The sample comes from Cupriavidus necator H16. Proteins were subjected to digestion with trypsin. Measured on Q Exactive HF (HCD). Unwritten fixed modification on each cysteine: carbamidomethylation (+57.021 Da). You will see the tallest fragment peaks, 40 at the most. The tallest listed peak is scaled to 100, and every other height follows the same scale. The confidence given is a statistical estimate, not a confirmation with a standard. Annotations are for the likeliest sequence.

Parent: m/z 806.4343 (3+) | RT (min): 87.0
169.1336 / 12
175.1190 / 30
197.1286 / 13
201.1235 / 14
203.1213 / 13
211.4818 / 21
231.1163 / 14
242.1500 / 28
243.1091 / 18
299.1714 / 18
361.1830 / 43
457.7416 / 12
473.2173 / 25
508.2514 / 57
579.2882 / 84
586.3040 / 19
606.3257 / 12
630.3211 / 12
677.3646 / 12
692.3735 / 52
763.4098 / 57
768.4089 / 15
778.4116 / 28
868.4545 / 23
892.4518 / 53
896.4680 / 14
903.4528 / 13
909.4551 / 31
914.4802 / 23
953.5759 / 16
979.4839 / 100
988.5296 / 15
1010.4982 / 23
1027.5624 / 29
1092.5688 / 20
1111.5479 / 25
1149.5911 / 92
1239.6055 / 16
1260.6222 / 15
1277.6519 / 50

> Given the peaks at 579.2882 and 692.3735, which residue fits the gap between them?
The observed gap, 113.0853, agrees with the residue mass of leucine or isoleucine (L/I), 113.0841.

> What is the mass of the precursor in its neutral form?
2416.281 Da [(m/z − 1.00728) × 3].

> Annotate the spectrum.
175.1190: y1
201.1235: int(IS)
203.1213: a2
231.1163: b2
242.1500: int(QI)
243.1091: int(NQ)
299.1714: int(IQG)
361.1830: y3
473.2173: b4
508.2514: y4
579.2882: y5
586.3040: b5
630.3211: y12-H2O(2+)
692.3735: y6
763.4098: y7
768.4089: b7-H2O
892.4518: y8
896.4680: b9-H2O
914.4802: b9
979.4839: y9
1027.5624: b10
1092.5688: y10
1149.5911: y11
1260.6222: y12-NH3
1277.6519: y12

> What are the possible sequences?
MVNQISIAGLIQGLSEAIAFGER
Match confidence: 99%

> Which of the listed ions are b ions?
b2, b4, b5, b9 and b10.

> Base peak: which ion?
m/z 979.4839 represents y9, namely the last 9 residues (SEAIAFGER), charge 1+.

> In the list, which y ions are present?
y1, y3, y4, y5, y6, y7, y8, y9, y10, y11 and y12.

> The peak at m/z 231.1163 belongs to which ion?
That peak, m/z 231.1163, is b2: the first 2 residues (MV), charge 1+.